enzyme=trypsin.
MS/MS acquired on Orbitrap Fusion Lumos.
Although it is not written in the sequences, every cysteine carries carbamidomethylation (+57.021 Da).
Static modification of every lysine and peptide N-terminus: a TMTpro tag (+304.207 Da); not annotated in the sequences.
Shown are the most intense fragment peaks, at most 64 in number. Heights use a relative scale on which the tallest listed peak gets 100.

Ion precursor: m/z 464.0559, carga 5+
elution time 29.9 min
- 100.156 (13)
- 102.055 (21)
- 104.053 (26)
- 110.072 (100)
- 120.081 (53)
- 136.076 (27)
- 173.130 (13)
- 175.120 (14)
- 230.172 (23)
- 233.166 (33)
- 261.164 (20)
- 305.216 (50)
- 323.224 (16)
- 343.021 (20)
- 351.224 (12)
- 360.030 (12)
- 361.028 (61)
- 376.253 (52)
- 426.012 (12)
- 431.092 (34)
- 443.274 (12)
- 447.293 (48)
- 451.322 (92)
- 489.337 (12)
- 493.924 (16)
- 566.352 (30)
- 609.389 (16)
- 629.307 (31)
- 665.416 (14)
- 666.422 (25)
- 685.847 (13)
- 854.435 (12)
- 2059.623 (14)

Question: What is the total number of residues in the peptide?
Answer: It contains 15 residues.

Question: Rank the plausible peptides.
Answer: AAMEFHEHLHSIGTK
Estimated confidence: 0.99

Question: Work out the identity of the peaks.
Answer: 102.06 immonium E, 104.05 immonium M, 110.07 immonium H, 120.08 immonium F, 305.22 tag ion, 376.25 b1, 447.29 b2, 451.32 y1, 609.39 y3, 629.31 b8++, 685.85 b9++, 854.44 b5

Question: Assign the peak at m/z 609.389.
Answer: You are looking at y3 at m/z 609.389, which corresponds to the last 3 residues (GTK), charge 1+.

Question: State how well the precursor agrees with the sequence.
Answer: Computed m/z 464.0541, giving +3.9 ppm error.

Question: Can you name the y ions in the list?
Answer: y1 and y3.